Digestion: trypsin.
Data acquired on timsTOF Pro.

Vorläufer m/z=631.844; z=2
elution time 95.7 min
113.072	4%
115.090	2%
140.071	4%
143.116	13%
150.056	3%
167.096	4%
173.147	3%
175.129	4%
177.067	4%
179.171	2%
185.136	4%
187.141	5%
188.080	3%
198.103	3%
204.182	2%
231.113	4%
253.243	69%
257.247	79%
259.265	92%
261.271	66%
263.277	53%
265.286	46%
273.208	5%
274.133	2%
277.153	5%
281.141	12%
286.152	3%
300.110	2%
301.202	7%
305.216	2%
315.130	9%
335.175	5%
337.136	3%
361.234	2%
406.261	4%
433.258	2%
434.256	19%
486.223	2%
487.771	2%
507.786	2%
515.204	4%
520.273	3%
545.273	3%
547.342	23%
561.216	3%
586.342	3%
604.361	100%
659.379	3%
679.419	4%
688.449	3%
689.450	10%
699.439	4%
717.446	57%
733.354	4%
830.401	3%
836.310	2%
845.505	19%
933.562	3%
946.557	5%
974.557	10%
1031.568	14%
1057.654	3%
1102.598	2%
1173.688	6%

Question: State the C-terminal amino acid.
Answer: N, asparagine.

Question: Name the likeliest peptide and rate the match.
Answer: (tmtpro)-ELGLQEGVN
Posterior probability: 90%

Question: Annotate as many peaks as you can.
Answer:
- cleaved tag, 305.22
- int(QEG), 315.13
- a1, 406.26
- b1, 434.26
- b2, 547.34
- b3, 604.36
- a4, 689.45
- b4-H2O, 699.44
- b4, 717.45
- b5, 845.51
- b7, 1031.57

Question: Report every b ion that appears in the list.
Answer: b1, b2, b3, b4, b5 and b7.